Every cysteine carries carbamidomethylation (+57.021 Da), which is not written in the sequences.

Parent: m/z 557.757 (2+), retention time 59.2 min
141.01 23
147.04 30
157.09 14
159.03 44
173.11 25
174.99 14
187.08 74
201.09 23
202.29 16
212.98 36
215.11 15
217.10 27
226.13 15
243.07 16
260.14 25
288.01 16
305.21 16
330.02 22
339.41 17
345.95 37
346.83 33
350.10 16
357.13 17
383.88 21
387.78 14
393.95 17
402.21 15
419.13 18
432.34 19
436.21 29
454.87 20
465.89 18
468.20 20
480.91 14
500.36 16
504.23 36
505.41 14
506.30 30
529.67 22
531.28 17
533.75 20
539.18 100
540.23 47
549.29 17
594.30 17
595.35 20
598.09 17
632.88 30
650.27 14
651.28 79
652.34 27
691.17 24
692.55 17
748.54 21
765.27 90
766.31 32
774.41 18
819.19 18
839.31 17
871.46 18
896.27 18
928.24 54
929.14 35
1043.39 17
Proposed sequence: ADYNFDELK, 0.99
Mods: none | Calculated mass: 1113.4979 Da | Share of listed intensity explained: 35% | Bond coverage: 7 of 8 | Protein match: Flavodoxin-like domain-containing protein (HMPREF0389_00875, D6GQA0) | Residues: 138-146 | Organism: Filifactor alocis | Neutral mass: 1113.499 Da
Peaks accounted for:
141.01 23 none
147.04 30 y1
157.09 14 none
159.03 44 a2
173.11 25 none
174.99 14 none
187.08 74 b2
201.09 23 none
202.29 16 none
212.98 36 none
215.11 15 none
217.10 27 none
226.13 15 none
243.07 16 y2-NH3
260.14 25 y2
288.01 16 none
305.21 16 none
330.02 22 none
339.41 17 none
345.95 37 none
346.83 33 none
350.10 16 b3
357.13 17 none
383.88 21 none
387.78 14 none
393.95 17 none
402.21 15 none
419.13 18 none
432.34 19 none
436.21 29 none
454.87 20 none
465.89 18 none
468.20 20 none
480.91 14 none
500.36 16 none
504.23 36 y4
505.41 14 y4 iso1
506.30 30 none
529.67 22 none
531.28 17 none
533.75 20 none
539.18 100 none
540.23 47 none
549.29 17 none
594.30 17 none
595.35 20 none
598.09 17 none
632.88 30 none
650.27 14 none
651.28 79 y5
652.34 27 y5 iso1
691.17 24 none
692.55 17 none
748.54 21 none
765.27 90 y6
766.31 32 y6 iso1
774.41 18 none
819.19 18 none
839.31 17 none
871.46 18 none
896.27 18 none
928.24 54 y7
929.14 35 y7 iso1
1043.39 17 y8

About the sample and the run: Sample from Filifactor alocis. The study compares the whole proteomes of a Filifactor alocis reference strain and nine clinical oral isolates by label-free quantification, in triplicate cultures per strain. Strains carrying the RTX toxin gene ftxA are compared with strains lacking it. Experimental condition: material: cells; medium: fastidious anaerobe agar; time: 3 days; extract: tryptic digest (PreOmics iST). Protein cleavage by trypsin. Acquired on Orbitrap Fusion with HCD. Low-resolution MS/MS; allow 0.5 m/z on fragment masses.